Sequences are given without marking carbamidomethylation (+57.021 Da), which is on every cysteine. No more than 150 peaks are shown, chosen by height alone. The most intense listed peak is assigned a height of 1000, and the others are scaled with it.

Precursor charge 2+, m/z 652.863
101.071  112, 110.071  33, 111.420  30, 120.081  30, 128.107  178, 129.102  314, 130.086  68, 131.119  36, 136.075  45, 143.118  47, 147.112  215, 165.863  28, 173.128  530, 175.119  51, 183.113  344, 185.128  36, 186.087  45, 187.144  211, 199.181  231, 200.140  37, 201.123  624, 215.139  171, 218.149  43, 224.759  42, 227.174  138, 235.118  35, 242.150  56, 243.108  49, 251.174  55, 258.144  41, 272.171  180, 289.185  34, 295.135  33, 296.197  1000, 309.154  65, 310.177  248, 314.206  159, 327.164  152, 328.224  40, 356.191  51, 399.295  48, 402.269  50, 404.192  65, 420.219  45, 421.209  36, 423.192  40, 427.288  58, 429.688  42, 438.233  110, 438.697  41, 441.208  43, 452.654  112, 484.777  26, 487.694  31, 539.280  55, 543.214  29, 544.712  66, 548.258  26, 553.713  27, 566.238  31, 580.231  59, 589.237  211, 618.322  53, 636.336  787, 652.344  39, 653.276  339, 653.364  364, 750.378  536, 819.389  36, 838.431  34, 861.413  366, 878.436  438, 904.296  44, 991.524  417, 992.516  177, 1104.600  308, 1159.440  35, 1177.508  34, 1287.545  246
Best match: VTIIQNPTQYK
Assignment confidence: secure, 99%
Could also be: nothing close
Calculated monoisotopic mass: 1303.7136 Da
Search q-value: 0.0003
Protein match: 40S ribosomal protein S18 (BJF96_g1810, A0A2J8EQ20)
Residues: 70-80
Species: Verticillium dahliae
Residues whose order the peaks leave open: V1-T2
Interpreted peaks: 296.197 = b3-H2O, 636.336 = y5, 201.123 = b2, 750.378 = y6, 173.128 = a2, 878.436 = y7, 991.524 = y8, 861.413 = y7-NH3, 183.113 = b2-H2O, 129.102 = y1-H2O, 1104.600 = y9, 310.177 = y2, 199.181 = internal-II-CO, 147.112 = y1, 187.144 = internal-TI-CO, 215.139 = internal-TI, 314.206 = b3, 327.164 = internal-PTQ, 227.174 = internal-II, 101.071 = immonium Q, 438.233 = y3, 130.086 = y1-NH3, 309.154 = internal-PTQ-H2O, 427.288 = b4, 242.150 = internal-IQ, 539.280 = y4, 618.322 = y5-H2O, 356.191 = internal-IQN, 243.108 = internal-QN, 399.295 = a4, 136.075 = immonium Y, 441.208 = internal-QNPT, 328.224 = internal-TII, 421.209 = y3-NH3

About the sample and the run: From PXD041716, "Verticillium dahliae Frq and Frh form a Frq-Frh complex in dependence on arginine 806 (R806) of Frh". This one is from Verticillium dahliae JR2. Mycelia grown 2 days in simulated xylem medium in light; GFP-trap pull-down; chloroform-methanol extraction; trypsin digestion with RapiGest; StageTip cleanup; LC-MS/MS on Q Exactive HF (HCD); MaxQuant/Perseus label-free analysis. The digest was prepared with trypsin. The instrument was Q Exactive HF. Where isotope peaks gave a fragment's charge, it was converted to its singly charged m/z.